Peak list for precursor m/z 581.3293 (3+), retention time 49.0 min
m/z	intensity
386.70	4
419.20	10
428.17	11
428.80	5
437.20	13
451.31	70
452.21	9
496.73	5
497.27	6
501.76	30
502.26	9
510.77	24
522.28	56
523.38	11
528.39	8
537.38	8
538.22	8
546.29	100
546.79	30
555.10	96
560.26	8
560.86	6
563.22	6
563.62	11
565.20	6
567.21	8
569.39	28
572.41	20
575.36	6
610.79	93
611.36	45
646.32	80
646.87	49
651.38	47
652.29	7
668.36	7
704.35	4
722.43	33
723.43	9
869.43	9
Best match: [TMTpro]-HGTATTFAEAK[TMTpro] (prob. 99%)
Elemental formula: C65[13C]14H126N16[15N]4O23 | Error: +0.3 ppm | Explained intensity: 61% | Bonds covered: 6 of 10 | Source protein: Carbamoyl phosphate synthase large chain (carB, A0A291Q485) | Species: Streptomyces formicae | Neutral mass: 1740.966 Da
Fragment ions:
386.70	4	b5 2+
419.20	10	n/a
428.17	11	n/a
428.80	5	n/a
437.20	13	b6 2+
451.31	70	y1
452.21	9	y1 M+1
496.73	5	n/a
497.27	6	n/a
501.76	30	b7-H2O 2+
502.26	9	n/a
510.77	24	b7 2+
522.28	56	y2
523.38	11	y2 M+1
528.39	8	n/a
537.38	8	b8-H2O 2+
538.22	8	n/a
546.29	100	b8 2+
546.79	30	n/a
555.10	96	n/a
560.26	8	n/a
560.86	6	n/a
563.22	6	n/a
563.62	11	n/a
565.20	6	n/a
567.21	8	n/a
569.39	28	n/a
572.41	20	n/a
575.36	6	parent-H2O 3+
610.79	93	b9 2+
611.36	45	n/a
646.32	80	b10 2+
646.87	49	n/a
651.38	47	y3
652.29	7	y3 M+1
668.36	7	n/a
704.35	4	y4-H2O
722.43	33	y4
723.43	9	y4 M+1
869.43	9	y5

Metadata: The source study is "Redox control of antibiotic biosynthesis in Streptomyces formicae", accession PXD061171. Source species: Streptomyces formicae. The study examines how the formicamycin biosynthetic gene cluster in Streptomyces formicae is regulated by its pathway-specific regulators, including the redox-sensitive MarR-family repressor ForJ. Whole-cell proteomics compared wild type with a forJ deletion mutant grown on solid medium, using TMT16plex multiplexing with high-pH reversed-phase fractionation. Recorded for this sample: material: whole-cell biomass; medium: SFM agar; time: 5 days growth. The proteins were cleaved with trypsin. Acquired on Orbitrap Eclipse with CID. Fragment tolerance: 0.5 m/z.